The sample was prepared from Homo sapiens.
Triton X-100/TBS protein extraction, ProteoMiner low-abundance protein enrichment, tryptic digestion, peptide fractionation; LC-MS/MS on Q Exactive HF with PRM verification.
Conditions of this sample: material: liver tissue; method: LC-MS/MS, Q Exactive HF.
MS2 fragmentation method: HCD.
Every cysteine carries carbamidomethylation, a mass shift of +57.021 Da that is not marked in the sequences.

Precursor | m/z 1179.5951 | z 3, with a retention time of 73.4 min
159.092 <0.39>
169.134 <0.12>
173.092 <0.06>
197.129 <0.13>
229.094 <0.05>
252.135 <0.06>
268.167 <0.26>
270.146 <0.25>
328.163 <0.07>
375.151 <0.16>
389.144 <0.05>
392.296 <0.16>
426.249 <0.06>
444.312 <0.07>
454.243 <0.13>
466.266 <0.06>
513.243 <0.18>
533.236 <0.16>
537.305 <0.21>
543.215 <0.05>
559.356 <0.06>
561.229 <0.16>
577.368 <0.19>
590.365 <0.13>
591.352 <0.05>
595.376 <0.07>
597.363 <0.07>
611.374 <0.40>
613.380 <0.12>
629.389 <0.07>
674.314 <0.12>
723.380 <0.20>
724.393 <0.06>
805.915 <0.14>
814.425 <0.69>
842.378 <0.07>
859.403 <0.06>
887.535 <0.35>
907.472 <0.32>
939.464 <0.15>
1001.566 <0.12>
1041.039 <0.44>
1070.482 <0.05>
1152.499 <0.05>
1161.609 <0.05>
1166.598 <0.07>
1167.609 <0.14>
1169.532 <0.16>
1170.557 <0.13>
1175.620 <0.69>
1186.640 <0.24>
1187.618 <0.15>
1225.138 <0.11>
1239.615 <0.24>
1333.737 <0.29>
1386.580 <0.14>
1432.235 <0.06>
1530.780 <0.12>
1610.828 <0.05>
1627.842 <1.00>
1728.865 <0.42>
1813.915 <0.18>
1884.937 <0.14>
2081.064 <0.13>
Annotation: {"imm W": 159.09, "internal VP-CO": 169.13, "b2": 173.09, "internal VP": 197.13, "internal NN": 229.09, "internal PAT-H2O": 252.14, "internal VPA": 268.17, "internal PAT": 270.15, "internal NNV": 328.16, "b4": 375.15, "internal SDW": 389.14, "internal PVAW": 454.24, "internal PATPV": 466.27, "a5": 533.24, "internal PATPVA": 537.31, "b5-H2O": 543.22, "b5": 561.23, "y5": 590.37, "b6": 674.31, "y15-NH3 2+": 805.92, "y15 2+": 814.43, "b8-NH3": 842.38, "b8": 859.40, "y8": 887.54, "y16 2+": 907.47, "y9": 1001.57, "y19 2+": 1041.04, "y22-H2O 2+": 1166.60, "b11-NH3": 1169.53, "y22 2+": 1175.62, "y11": 1186.64, "y23 2+": 1225.14, "y14": 1530.78, "y15-NH3": 1610.83, "y15": 1627.84, "y16": 1813.92, "y17": 1884.94, "y19": 2081.06}
Candidates, best first:
1. ATSDWLNANNVPATPVAWPSQEGQNPSLSSIRK at M+1, moderate
2. ATSDWLNANN(+0.98)VPATPVAWPSQEGQNPSLSSIRK, very weak
From protein: Carbamoyl-phosphate synthase [ammonia], mitochondrial (CPS1, P31327)
Position in protein: 1393-1425
Organism: Homo sapiens
Precursor neutral mass: 3535.763 Da (M+1 peak)